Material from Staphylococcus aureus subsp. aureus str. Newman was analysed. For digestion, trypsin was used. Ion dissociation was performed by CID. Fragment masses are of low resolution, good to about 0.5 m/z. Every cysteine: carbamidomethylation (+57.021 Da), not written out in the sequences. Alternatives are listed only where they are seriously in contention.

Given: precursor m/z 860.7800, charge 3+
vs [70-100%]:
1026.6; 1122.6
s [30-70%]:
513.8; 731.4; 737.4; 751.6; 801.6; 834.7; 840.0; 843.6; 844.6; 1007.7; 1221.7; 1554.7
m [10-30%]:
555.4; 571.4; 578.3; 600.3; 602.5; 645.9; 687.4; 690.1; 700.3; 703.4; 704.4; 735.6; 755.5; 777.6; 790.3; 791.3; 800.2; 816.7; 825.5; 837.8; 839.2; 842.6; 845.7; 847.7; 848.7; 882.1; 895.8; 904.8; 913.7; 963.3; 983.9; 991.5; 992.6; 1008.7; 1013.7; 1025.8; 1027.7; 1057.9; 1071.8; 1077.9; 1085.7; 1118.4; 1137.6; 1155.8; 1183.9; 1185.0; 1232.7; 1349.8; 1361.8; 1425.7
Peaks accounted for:
571.4	y4
801.6	y6
1026.6	y8
513.8	y8(2+)
1155.8	y9
578.3	y9(2+)
913.7	y16(2+)
963.3	y17(2+)
1013.7	y18(2+)
555.4	b6
755.5	b8
1425.7	b15
1554.7	b16
1137.6	y9-H2O
737.4	b8-H2O
700.3	y5 or y12(2+)
1027.7	y8 iso1
Proposed peptide: VLDGAVTVLDAQSGVEPQTETVWR(+10) (confidence 90%)
Modified residues: a heavy SILAC label on R24
Monoisotopic mass: 2579.3107 Da
Precursor error: +2.9 ppm
Intensity explained: 30%
Observed mass: 2579.318 Da
Order not fixed by the main ion series: V1-V6, L9-V15, P17-Q18, T19-E20, T21-R24